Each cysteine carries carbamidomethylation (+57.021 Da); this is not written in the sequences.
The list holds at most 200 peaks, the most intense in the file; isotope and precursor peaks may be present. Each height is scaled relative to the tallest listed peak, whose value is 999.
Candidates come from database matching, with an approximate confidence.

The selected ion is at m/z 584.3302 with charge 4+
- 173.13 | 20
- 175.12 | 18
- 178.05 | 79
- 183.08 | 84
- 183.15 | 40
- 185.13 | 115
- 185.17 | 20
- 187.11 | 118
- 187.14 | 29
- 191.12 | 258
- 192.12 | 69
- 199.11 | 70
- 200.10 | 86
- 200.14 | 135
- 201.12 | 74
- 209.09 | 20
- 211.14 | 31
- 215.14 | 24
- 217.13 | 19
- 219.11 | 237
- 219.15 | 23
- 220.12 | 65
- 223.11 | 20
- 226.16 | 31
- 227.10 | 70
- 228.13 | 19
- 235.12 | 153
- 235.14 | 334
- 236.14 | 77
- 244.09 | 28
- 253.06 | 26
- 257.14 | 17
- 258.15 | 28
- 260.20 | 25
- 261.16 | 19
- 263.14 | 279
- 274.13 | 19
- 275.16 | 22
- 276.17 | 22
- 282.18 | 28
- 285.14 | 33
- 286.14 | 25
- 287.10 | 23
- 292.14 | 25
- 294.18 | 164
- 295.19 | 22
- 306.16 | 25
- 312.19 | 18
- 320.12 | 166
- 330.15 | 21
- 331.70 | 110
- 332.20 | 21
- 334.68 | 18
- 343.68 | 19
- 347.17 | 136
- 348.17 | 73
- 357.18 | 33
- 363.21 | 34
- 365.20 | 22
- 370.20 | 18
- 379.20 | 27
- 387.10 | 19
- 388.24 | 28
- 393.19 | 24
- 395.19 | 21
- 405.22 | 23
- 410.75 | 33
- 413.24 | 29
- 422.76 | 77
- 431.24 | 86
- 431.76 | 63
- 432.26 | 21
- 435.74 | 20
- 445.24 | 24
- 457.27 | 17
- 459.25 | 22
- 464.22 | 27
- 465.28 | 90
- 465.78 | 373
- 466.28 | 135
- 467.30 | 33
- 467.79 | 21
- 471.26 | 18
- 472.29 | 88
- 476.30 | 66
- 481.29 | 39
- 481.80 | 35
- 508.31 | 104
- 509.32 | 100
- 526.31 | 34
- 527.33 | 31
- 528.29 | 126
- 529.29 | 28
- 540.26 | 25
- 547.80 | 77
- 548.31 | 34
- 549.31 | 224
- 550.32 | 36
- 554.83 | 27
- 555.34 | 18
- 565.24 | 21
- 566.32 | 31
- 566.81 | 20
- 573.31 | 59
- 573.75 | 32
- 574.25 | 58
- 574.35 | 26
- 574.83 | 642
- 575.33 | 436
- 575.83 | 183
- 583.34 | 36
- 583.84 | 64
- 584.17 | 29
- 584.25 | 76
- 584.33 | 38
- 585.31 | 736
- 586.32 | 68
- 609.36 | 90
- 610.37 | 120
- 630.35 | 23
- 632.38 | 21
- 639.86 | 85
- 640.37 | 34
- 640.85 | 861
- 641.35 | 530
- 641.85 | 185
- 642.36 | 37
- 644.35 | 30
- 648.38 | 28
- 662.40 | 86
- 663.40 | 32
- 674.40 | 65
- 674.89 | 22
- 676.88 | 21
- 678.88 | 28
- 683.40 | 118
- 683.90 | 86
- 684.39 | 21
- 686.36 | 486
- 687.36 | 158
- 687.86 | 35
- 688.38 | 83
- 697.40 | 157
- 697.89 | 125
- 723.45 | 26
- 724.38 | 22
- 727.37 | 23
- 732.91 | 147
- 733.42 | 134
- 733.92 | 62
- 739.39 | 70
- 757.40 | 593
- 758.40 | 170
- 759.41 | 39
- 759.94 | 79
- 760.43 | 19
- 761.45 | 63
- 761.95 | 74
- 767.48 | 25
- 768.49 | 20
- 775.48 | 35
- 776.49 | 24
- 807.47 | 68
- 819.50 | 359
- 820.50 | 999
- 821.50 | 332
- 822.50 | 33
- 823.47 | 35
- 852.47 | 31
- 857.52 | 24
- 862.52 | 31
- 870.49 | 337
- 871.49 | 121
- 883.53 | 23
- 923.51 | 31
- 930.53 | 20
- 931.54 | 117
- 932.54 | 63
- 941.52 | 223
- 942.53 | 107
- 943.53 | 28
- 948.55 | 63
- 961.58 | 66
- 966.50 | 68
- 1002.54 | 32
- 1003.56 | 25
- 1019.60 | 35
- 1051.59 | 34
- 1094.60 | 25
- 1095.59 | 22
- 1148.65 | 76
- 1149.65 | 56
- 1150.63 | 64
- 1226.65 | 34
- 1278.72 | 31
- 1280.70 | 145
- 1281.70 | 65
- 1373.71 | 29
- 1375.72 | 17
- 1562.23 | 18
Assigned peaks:
173.13 → internal-LS-CO
185.13 → internal-IA
187.11 → b2
201.12 → internal-LS
226.16 → internal-KP
235.12 → internal-PH
257.14 → internal-HF-CO
275.16 → b5^2
276.17 → y2-H2O
285.14 → internal-HF
286.14 → internal-GDI
292.14 → internal-GPH
294.18 → y2
295.19 → y2 M+1
320.12 → internal-FGD
331.70 → b6^2
332.20 → b6^2 M+1
334.68 → y6-H2O^2
343.68 → y6^2
357.18 → internal-GDIA
363.21 → internal-KPH
370.20 → y7-H2O^2
379.20 → y7^2
388.24 → b7^2
393.19 → internal-TGPH
413.24 → internal-DIAL
422.76 → b8-H2O^2
431.24 → y3
431.76 → b8^2
432.26 → b8^2 M+1
435.74 → y8^2
471.26 → y9^2
472.29 → b9-H2O^2
476.30 → internal-KPHI
481.29 → b9^2
481.80 → b9^2 M+1
528.29 → y4
529.29 → y4 M+1
549.31 → b5
550.32 → b5 M+1
554.83 → b10^2
574.83 → b11-NH3^2
575.33 → b11-NH3^2 M+1
575.83 → b11-NH3^2 M+2
584.33 → prec^4
640.85 → b12^2
641.35 → b12^2 M+1
641.85 → b12^2 M+2
642.36 → b12^2 M+3
662.40 → b6
663.40 → b6 M+1
686.36 → y6
697.40 → b13^2
697.89 → b13^2 M+1
732.91 → b14^2
733.42 → b14^2 M+1
733.92 → b14^2 M+2
739.39 → y7-H2O
757.40 → y7
758.40 → y7 M+1
759.41 → y7 M+2
775.48 → b7
776.49 → b7 M+1
852.47 → y8-H2O
862.52 → b8
870.49 → y8
871.49 → y8 M+1
923.51 → y9-H2O
941.52 → y9
942.53 → y9 M+1
943.53 → y9 M+2
961.58 → b9
1094.60 → b21^2
1148.65 → b11-NH3
1149.65 → b11-NH3 M+1
1226.65 → y12
1280.70 → b12
1281.70 → b12 M+1
1373.71 → y13
Best match: SVKPHILSVFGDIALATGPHFK, 0.99
Molecular formula: C110H172N28O28; Monoisotopic mass: 2333.2896 Da; Precursor error: +0.9 ppm; Intensity explained: 49%; Bond coverage: 16 of 21; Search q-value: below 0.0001; From protein: Importin N-terminal domain-containing protein (NEMVEDRAFT_v1g182805, A7RWP4); Location: 708-729; Precursor neutral mass: 2333.292 Da

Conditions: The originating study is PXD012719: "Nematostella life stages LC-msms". Species of origin: Nematostella vectensis. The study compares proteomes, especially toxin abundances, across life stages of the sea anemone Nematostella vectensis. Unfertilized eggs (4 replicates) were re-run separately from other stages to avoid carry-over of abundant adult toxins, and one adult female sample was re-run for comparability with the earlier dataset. The digestion used trypsin. The instrument was Q Exactive, and the fragmentation method was HCD.